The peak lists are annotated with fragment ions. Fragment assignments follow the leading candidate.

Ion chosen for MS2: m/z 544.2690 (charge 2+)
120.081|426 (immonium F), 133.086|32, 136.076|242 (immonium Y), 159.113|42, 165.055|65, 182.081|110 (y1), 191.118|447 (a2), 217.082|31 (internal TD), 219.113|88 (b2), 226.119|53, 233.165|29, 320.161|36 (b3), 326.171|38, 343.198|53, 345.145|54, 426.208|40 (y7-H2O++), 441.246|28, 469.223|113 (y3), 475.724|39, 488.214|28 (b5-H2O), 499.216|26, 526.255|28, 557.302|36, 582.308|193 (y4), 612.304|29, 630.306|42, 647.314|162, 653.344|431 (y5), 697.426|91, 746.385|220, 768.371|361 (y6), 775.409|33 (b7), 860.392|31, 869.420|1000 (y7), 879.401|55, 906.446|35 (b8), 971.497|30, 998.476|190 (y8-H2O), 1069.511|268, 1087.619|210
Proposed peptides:
1. AFTDAIRMY | very strong
PTMs: none
Molecular formula: C49H74N12O14S
Monoisotopic mass: 1086.5168 Da
Precursor error: +6.1 ppm
Backbone bonds with an ion: 7 of 8
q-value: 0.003
Protein match: Protein Niban 2 (NIBAN2, Q96TA1)
Position in protein: 208-216
Protein's organism: Homo sapiens
Order not fixed by the main ion series: A1-F2

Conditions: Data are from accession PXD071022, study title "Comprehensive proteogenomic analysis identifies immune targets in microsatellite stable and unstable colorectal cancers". The material is from Homo sapiens. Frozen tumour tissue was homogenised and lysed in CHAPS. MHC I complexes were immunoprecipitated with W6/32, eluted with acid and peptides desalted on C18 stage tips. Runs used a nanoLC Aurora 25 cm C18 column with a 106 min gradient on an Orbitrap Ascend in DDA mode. Conditions of this sample: material: primary tumor tissue (colon); clinical group: colorectal adenocarcinoma; extract: HLA class I peptides (W6/32 immunoprecipitation). No digest: the peptides were measured without adding a protease. These spectra were measured on Orbitrap Ascend.